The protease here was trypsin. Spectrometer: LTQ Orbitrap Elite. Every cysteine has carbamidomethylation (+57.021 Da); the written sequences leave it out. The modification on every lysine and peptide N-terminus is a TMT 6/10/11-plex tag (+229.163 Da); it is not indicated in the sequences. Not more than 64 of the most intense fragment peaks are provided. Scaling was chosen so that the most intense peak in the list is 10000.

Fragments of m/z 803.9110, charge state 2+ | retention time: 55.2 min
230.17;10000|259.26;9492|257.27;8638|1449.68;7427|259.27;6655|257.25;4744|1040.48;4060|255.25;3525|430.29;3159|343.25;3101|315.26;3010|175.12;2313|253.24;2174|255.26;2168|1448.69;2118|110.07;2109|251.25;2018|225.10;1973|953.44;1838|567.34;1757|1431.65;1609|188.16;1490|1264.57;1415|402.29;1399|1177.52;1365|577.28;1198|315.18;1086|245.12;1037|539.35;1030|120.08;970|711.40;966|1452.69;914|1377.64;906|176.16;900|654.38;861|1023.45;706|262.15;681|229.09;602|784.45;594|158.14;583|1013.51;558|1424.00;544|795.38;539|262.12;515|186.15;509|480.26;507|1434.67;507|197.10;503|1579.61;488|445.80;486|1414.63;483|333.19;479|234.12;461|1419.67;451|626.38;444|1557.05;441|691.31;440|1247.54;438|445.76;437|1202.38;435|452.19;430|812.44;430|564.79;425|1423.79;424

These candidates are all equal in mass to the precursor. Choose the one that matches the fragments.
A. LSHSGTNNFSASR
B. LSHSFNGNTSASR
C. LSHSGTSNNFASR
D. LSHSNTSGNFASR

LSHSGTSNNFASR, labeled C.

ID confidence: 0.99
Peak annotations:
m/z 110.07: Imm-H
m/z 120.08: Imm-F
m/z 175.12: y1
m/z 230.17: tag ion
m/z 245.12: y2-NH3
m/z 262.15: y2
m/z 315.18: y3-H2O
m/z 315.26: a1
m/z 333.19: y3
m/z 343.25: b1
m/z 402.29: a2
m/z 430.29: b2
m/z 480.26: y4
m/z 539.35: a3
m/z 567.34: b3
m/z 577.28: y5-NH3
m/z 626.38: a4
m/z 654.38: b4
m/z 691.31: y6-NH3
m/z 711.40: b5
m/z 784.45: a6
m/z 795.38: y7
m/z 812.44: b6
m/z 953.44: y9
m/z 1013.51: b8
m/z 1023.45: y10-NH3
m/z 1040.48: y10
m/z 1177.52: y11
m/z 1247.54: y12-NH3
m/z 1264.57: y12